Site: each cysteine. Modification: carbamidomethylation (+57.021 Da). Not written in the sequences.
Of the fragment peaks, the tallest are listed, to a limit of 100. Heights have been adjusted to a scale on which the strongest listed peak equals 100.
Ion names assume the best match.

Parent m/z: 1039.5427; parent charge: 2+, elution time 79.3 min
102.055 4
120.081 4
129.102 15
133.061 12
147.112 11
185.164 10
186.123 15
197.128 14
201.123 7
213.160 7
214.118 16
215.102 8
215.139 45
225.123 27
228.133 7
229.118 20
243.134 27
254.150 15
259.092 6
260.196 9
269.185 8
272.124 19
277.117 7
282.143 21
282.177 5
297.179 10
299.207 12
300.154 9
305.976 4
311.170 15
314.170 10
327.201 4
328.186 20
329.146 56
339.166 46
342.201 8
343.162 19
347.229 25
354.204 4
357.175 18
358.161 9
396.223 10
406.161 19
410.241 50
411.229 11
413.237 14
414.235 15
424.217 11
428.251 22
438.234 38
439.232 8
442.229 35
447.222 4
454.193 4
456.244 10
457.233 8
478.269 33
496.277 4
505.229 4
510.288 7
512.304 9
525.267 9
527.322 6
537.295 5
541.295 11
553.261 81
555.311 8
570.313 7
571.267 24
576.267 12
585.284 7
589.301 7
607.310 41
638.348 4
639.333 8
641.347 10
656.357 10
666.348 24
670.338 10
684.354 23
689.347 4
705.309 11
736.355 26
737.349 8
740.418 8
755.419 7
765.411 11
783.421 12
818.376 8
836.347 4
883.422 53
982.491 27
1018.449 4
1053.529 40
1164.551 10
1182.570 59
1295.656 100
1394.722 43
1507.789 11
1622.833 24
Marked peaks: 147.112 [y1]; 260.196 [y2]; 347.229 [y3]; 478.269 [y4]; 607.310 [y5]; 736.355 [y6]; 883.422 [y7]; 982.491 [y8]; 1053.529 [y9]; 1182.570 [y10]; 1295.656 [y11]; 1394.722 [y12]; 1507.789 [y13]; 1622.833 [y14]; 243.134 [b2]; 300.154 [b3]; 357.175 [b4]; 456.244 [b5]; 571.267 [b6]; 684.354 [b7]; 783.421 [b8]; 129.102 [y1-H2O]; 589.301 [y5-H2O]; 1164.551 [y10-H2O]; 639.333 [y11-H2O²⁺]; 689.347 [y12-NH3²⁺]; 225.123 [b2-H2O]; 282.143 [b3-H2O]; 339.166 [b4-H2O]; 438.234 [b5-H2O]; 553.261 [b6-H2O]; 666.348 [b7-H2O]; 765.411 [b8-H2O]; 102.055 [a1]; 215.139 [a2]; 428.251 [a5]; 656.357 [a7]; 185.164 [LV-CO internal]; 201.123 [SL internal]; 213.160 [LV internal]; 214.118 [GGV internal]; 215.102 [VD internal]; 228.133 [LGG internal]; 229.118 [DL internal]; 259.092 [EE internal]; 272.124 [GVD internal]; 277.117 [FE internal]; 314.170 [IEA internal]; 327.201 [LGGV internal]; 328.186 [VDL internal]; 329.146 [GGVD internal]; 342.201 [VIE internal]; 406.161 [FEE internal]; 413.237 [VIEA internal]; 447.222 [EAVF internal]; 505.229 [VFEE internal]; 120.081 [immonium F]
Top hit: ELGGVDLVIEAVFEEMSLK
Estimated probability: 99%
Modifications: none
Molecular formula: C93H152N20O31S
Mass error: +2.7 ppm
Bond coverage: 17 of 18
Source protein: Peroxisomal bifunctional enzyme (EHHADH, Q08426)
Order not shown by the fragments: E1-L2

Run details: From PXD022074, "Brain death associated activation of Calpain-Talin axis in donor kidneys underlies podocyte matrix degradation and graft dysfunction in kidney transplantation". The sample originates from Homo sapiens. The sample: run type: fraction series; material: kidney cortex biopsy, pooled; fraction: gel slice 09. The protease used was trypsin. MS/MS acquired on Q Exactive HF.